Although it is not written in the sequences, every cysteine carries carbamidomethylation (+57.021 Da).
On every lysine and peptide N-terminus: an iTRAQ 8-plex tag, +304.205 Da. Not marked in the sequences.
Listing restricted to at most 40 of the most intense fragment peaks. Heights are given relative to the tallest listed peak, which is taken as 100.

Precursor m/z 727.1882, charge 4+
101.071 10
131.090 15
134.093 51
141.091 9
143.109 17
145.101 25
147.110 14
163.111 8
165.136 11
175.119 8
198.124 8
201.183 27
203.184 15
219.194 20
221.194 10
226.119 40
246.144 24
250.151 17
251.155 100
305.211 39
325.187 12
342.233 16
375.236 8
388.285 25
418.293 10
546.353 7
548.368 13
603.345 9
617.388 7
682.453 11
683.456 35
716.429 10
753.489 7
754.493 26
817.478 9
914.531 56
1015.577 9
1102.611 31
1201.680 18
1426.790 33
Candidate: IQALLDKYNEEKPK - highly likely, 90%
Modified residues: only the fixed ones
Calculated mass: 2904.7359 Da
Explained intensity: 10%
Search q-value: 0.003
Observed mass: 2904.724 Da
Ions assigned:
101.071,immonium Q
305.211,intact tag
418.293,b1
546.353,b2
548.368,y2
617.388,b3

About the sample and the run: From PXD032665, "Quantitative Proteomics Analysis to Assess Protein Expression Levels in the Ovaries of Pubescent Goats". This sample is of Capra hircus origin. Digest: trypsin. Mass spectrometer used: Q Exactive HF.